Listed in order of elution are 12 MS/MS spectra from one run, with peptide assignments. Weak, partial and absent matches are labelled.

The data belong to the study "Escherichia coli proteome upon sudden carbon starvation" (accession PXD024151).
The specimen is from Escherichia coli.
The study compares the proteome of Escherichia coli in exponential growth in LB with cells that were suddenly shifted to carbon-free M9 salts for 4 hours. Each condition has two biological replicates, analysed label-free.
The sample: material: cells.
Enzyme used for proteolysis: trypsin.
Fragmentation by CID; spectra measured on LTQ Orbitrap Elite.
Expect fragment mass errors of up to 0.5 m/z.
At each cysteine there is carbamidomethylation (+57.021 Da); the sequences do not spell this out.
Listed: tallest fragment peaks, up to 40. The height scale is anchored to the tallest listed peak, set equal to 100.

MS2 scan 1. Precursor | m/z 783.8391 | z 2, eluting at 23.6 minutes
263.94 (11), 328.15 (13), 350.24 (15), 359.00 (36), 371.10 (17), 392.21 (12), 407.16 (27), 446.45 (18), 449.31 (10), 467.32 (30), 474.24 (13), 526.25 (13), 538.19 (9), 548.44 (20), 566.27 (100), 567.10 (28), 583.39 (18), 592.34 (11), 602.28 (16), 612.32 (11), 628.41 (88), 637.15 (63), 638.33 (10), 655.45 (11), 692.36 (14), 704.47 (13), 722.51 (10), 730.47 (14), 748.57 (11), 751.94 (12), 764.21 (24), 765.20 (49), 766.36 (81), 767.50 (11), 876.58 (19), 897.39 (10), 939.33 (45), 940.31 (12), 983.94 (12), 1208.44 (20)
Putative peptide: SRDPGDSAEM(ox)MQAR
Estimated confidence: 35%
Other candidates: SRDPGDSAEMM(ox)QAR (20%)
What each peak is (top candidate): 359.00 is b3+ | 628.41 is b6+ | 764.21 is y6-NH3+ | 897.39 is b9-H2O+ | 939.33 is y8+ | 940.31 is y8+ M+1 | 1208.44 is y11+

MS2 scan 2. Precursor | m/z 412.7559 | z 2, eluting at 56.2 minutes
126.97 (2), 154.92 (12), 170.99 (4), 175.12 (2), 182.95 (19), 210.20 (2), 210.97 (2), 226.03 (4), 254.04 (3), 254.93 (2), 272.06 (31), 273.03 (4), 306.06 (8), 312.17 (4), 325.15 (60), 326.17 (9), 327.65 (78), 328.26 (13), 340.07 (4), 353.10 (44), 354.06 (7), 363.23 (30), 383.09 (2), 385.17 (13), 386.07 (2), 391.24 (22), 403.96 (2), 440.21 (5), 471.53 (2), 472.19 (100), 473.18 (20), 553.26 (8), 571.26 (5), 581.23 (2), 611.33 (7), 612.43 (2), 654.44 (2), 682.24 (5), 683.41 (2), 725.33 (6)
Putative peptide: LITPQPR
Estimated confidence: 85%
Other candidates: none found
Backbone bonds with an ion: 3 of 6
Protein's organism: Escherichia coli
Order taken from the database: L1-T3, P4-Q5
What each peak is: 175.12 is y1+ | 254.04 is y2-H2O+ | 272.06 is y2+ | 328.26 is b3+ | 553.26 is b5+

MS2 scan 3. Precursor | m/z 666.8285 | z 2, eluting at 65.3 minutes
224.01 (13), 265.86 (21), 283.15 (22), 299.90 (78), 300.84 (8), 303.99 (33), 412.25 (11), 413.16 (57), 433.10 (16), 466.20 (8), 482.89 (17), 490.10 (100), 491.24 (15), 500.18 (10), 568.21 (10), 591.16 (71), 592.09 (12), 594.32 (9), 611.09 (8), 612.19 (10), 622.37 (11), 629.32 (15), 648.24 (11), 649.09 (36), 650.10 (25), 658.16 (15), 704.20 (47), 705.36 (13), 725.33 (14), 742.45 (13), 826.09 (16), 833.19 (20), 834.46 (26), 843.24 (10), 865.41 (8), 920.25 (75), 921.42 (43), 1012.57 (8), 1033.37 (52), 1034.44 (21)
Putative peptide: NGQLSELTGEER
Estimated confidence: 99%
Other candidates: none found
Backbone bonds with an ion: 8 of 11
Protein's organism: Escherichia coli
Order taken from the database: N1-Q3, E11-R12
What each peak is: 283.15 is b3-NH3+ | 299.90 is b3+ | 303.99 is y2+ | 413.16 is b4+ | 433.10 is y3+ | 490.10 is y4+ | 491.24 is y4+ M+1 | 500.18 is b5+ | 591.16 is y5+ | 592.09 is y5+ M+1 | 611.09 is b6-H2O+ | 612.19 is b6-NH3+ | 629.32 is b6+ | 704.20 is y6+ | 705.36 is y6+ M+1 | 725.33 is b7-NH3+ | 742.45 is b7+ | 833.19 is y7+ | 843.24 is b8+ | 920.25 is y8+ | 921.42 is y8+ M+1 | 1033.37 is y9+ | 1034.44 is y9+ M+1

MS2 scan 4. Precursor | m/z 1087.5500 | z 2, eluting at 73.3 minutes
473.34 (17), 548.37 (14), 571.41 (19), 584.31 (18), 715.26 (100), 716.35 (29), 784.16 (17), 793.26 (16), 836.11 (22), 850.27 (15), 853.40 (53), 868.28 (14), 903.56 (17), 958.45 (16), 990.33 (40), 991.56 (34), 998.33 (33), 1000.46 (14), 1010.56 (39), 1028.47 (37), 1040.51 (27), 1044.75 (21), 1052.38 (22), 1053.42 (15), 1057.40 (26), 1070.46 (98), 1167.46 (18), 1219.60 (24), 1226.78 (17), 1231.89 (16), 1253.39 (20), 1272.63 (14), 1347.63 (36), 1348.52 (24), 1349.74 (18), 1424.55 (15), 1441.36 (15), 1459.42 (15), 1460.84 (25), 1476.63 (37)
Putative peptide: LEAAWQQQQTSSTPAATVTR
Estimated confidence: 90%
Other candidates: none found
Backbone bonds with an ion: 6 of 19
Protein's organism: Escherichia coli
Order taken from the database: L1-W5, Q9-T10, S12-T13, P14-R20
What each peak is: 571.41 is b5+ | 715.26 is y7+ | 716.35 is y7+ M+1 | 903.56 is y9+ | 990.33 is y10+ | 1167.46 is b10-NH3+ | 1219.60 is y12+ | 1347.63 is y13+ | 1348.52 is y13+ M+1 | 1459.42 is b13+

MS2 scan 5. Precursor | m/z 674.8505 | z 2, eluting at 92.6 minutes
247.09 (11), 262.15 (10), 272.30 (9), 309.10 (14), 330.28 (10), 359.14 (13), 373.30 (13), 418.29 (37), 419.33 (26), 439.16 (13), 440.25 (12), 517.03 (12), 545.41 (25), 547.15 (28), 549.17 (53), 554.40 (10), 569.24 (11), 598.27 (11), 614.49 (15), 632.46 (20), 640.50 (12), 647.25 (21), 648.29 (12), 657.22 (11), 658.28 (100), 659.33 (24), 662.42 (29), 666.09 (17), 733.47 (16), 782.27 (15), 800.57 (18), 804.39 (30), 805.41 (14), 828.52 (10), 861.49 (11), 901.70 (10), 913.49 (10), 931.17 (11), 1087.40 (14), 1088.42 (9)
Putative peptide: SQTEVAAIMGVSR
Estimated confidence: 99%
Other candidates: none found
Backbone bonds with an ion: 7 of 12
Protein's organism: Escherichia coli
Order taken from the database: S1-T3, E4-V5, G10-V11, S12-R13
What each peak is: 262.15 is y2+ | 418.29 is y4+ | 517.03 is y10++ | 545.41 is b5+ | 549.17 is y5+ | 598.27 is b6-H2O+ | 662.42 is y6+ | 666.09 is precursor-H2O++ | 733.47 is y7+ | 800.57 is b8+ | 804.39 is y8+ | 805.41 is y8+ M+1 | 913.49 is b9-H2O+ | 1087.40 is b11+ | 1088.42 is b11+ M+1

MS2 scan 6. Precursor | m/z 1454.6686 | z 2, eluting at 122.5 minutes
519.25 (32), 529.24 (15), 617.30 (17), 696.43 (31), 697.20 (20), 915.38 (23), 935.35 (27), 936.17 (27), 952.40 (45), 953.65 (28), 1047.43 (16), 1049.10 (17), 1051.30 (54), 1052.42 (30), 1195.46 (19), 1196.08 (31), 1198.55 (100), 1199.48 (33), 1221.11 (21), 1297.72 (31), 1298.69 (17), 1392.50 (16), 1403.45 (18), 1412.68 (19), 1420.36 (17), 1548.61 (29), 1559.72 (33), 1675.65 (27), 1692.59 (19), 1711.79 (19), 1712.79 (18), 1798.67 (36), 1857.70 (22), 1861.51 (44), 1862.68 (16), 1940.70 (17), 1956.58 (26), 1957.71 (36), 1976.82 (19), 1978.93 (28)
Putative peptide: YQLNPQGMDTSNM(ox)DVFVQQYADTVK
Estimated confidence: 90%
Other candidates: none found
Backbone bonds with an ion: 10 of 24
Protein's organism: Escherichia coli
Order taken from the database: Y1-N4, P5-M8, T10-N12, Y20-K25
What each peak is: 519.25 is b4+ | 696.43 is y6+ | 915.38 is b8-NH3+ | 935.35 is y8-NH3+ | 952.40 is y8+ | 1047.43 is b9+ | 1051.30 is y9+ | 1052.42 is y9+ M+1 | 1195.46 is y21++ | 1198.55 is y10+ | 1199.48 is y10+ M+1 | 1297.72 is y11+ | 1298.69 is y11+ M+1 | 1412.68 is y12+ | 1559.72 is y13+ | 1692.59 is b15-H2O+ | 1857.70 is b16+ | 1861.51 is y16+ | 1862.68 is y16+ M+1 | 1956.58 is b17+ | 1957.71 is b17+ M+1 | 1976.82 is y17+

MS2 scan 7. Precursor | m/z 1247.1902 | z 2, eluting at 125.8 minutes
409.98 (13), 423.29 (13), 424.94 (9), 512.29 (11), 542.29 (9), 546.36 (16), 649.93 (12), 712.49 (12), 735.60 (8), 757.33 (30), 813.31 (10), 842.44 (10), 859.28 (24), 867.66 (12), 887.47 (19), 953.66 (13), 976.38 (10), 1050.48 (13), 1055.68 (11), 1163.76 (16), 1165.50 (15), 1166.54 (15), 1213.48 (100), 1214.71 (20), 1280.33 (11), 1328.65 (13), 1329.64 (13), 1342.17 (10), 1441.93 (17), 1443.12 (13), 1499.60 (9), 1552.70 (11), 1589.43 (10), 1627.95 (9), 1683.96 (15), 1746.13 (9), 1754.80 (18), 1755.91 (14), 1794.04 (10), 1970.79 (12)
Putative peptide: IPLVTTGGAGGQIDPTQIQVTDLAK
Estimated confidence: 90%
Other candidates: none found
Backbone bonds with an ion: 8 of 24
Protein's organism: Escherichia coli
Order taken from the database: I1-V4, T5-G8, G11-Q12, P15-Q17, I18-K25
What each peak is: 423.29 is b4+ | 712.49 is y13-H2O++ | 757.33 is y7-NH3+ | 842.44 is y16++ | 867.66 is b10+ | 887.47 is y8+ | 1165.50 is b13+ | 1213.48 is y11+ | 1328.65 is y12+ | 1329.64 is y12+ M+1 | 1441.93 is y13+ | 1443.12 is y13+ M+1 | 1552.70 is y14-NH3+ | 1683.96 is y16+ | 1754.80 is y17+ | 1755.91 is y17+ M+1

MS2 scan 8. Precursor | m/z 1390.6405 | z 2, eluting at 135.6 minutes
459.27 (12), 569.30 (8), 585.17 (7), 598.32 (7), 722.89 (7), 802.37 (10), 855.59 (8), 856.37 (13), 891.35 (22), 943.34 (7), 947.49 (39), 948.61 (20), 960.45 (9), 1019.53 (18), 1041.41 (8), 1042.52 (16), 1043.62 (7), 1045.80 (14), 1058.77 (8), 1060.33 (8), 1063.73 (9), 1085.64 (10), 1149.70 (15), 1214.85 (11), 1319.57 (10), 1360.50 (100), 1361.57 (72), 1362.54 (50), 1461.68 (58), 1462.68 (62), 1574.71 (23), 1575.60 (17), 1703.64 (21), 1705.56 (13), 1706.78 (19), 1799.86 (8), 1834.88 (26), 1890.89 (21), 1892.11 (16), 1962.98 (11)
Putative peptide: AMMDGEANASVELTPNMAGPAFDALEK
Estimated confidence: 90%
Other candidates: none found
Backbone bonds with an ion: 8 of 26
Protein's organism: Escherichia coli
Order taken from the database: A1-A9, S10-V11, P15-N16, M17-A18, P20-K27
What each peak is: 802.37 is b8-H2O+ | 891.35 is b9+ | 947.49 is y9+ | 948.61 is y9+ M+1 | 960.45 is b10-H2O+ | 1060.33 is b11-NH3+ | 1149.70 is y11+ | 1319.57 is b13+ | 1360.50 is y13+ | 1361.57 is y13+ M+1 | 1461.68 is y14+ | 1462.68 is y14+ M+1 | 1574.71 is y15+ | 1575.60 is y15+ M+1 | 1703.64 is y16+ | 1890.89 is b19+

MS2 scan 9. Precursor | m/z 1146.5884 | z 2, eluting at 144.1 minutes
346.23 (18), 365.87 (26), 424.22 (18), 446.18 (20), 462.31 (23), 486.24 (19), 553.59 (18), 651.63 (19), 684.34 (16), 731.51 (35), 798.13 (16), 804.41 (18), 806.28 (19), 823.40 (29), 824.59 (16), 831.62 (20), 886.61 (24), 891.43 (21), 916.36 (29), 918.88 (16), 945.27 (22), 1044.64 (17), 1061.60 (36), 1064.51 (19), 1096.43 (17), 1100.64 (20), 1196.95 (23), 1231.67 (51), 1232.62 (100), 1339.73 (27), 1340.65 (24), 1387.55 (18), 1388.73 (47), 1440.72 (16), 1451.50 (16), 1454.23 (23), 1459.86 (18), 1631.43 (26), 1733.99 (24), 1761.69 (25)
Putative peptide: DVMGSWSAAGVADQSVTVLTGIK
Estimated confidence: 90%
Other candidates: none found
Backbone bonds with an ion: 5 of 22
Protein's organism: Escherichia coli
Order taken from the database: D1-M3, G4-A9, G10-V11, A12-V16, T17-V18, L19-K23
What each peak is: 346.23 is b3+ | 462.31 is a5+ | 731.51 is y7+ | 806.28 is a8+ | 1061.60 is b11+ | 1231.67 is y12+ | 1387.55 is y14+ | 1440.72 is y15-H2O+ | 1761.69 is b18+

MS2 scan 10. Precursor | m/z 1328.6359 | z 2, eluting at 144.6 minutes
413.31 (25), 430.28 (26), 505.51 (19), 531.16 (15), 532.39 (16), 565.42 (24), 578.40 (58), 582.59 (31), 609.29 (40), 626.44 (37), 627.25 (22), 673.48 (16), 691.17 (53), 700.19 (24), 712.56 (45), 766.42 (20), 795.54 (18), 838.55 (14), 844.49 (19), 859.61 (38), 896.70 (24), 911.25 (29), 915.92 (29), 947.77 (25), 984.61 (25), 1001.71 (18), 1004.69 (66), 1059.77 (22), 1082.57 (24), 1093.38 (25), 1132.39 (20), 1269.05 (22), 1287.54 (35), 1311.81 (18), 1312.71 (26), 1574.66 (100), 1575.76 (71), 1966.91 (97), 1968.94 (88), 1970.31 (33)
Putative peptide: M(ox)IPFNAPPVVGTELDYMQSAMGSGK
Estimated confidence: 90%
Other candidates: none found
Backbone bonds with an ion: 3 of 24
Protein's organism: Escherichia coli
Order taken from the database: M1-A6, P7-V10, G11-E13, L14-K25
What each peak is: 1082.57 is b10+ | 1287.54 is y12+ | 1574.66 is y15+ | 1575.76 is y15+ M+1 | 1966.91 is y19+

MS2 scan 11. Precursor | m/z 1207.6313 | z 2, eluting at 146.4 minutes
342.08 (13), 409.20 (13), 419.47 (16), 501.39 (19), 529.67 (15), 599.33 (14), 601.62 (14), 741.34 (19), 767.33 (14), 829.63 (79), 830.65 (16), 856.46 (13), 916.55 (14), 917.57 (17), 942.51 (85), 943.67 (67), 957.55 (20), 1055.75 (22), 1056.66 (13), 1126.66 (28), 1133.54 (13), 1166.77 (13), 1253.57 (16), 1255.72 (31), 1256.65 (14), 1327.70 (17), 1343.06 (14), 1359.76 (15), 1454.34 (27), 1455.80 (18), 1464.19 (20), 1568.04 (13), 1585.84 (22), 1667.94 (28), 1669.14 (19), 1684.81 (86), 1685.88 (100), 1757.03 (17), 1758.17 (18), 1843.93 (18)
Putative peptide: EISLSEAPNFAEAIINNQIQGR
Estimated confidence: 90%
Other candidates: none found
Backbone bonds with an ion: 6 of 21
Protein's organism: Escherichia coli
Order taken from the database: E1-A7, P8-A11, N16-R22
What each peak is: 829.63 is y7+ | 830.65 is y7+ M+1 | 942.51 is y8+ | 1055.75 is y9+ | 1056.66 is y9+ M+1 | 1126.66 is y10+ | 1255.72 is y11+ | 1256.65 is y11+ M+1 | 1359.76 is b13+ | 1455.80 is y13-H2O+ or b14-NH3+ | 1585.84 is b15+ | 1667.94 is y15-NH3+ | 1684.81 is y15+ | 1685.88 is y15+ M+1

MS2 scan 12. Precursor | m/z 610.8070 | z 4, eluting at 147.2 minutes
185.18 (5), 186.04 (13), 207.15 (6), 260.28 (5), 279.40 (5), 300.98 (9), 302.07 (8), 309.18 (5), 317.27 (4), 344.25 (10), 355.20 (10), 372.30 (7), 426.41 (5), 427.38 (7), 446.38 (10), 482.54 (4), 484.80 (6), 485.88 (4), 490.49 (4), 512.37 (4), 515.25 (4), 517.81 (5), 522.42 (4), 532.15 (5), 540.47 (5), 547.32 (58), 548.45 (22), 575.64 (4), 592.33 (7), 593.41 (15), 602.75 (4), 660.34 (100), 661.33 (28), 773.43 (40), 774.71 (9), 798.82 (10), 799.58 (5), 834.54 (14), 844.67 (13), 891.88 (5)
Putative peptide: (ac)-M(ox)RLAENEGANFWFNVLTELK
Estimated confidence: 90%
Other candidates: none found
Backbone bonds with an ion: 3 of 19
Order taken from the database: M1-N6, E7-L16, T17-E18, L19-K20
What each peak is: 260.28 is y2+ | 372.30 is y3-NH3+ | 490.49 is y4+ | 512.37 is b4-H2O+ | 773.43 is b6+ | 834.54 is y14++